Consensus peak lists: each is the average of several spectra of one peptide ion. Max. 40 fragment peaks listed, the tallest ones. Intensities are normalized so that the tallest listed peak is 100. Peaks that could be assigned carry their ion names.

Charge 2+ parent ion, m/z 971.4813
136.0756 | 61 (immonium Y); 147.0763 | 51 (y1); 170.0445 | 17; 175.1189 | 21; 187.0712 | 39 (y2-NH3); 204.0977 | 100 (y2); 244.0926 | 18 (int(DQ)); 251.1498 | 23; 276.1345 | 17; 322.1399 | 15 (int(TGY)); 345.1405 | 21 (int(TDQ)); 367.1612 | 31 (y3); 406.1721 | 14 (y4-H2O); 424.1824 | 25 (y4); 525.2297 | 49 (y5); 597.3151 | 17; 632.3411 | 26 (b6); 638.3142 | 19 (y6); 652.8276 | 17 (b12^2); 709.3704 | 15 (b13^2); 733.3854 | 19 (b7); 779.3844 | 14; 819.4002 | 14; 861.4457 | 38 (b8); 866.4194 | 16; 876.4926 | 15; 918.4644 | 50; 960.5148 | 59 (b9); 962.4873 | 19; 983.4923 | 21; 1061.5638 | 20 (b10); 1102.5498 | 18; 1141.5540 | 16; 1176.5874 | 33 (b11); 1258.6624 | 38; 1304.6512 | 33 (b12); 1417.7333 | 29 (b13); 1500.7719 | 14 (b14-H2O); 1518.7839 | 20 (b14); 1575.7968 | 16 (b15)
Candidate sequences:
1. LGFKGETQVTDQLTGYGQ [high]
Theoretical neutral mass: 1940.9480 Da | Intensity explained: 71% | Source protein: Outer membrane porin C (ompC, P06996) | Protein's organism: Escherichia coli | Order not shown by the fragments: L1-E6

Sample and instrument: In terms of species, the sample is from Escherichia coli. The fragmentation method was HCD.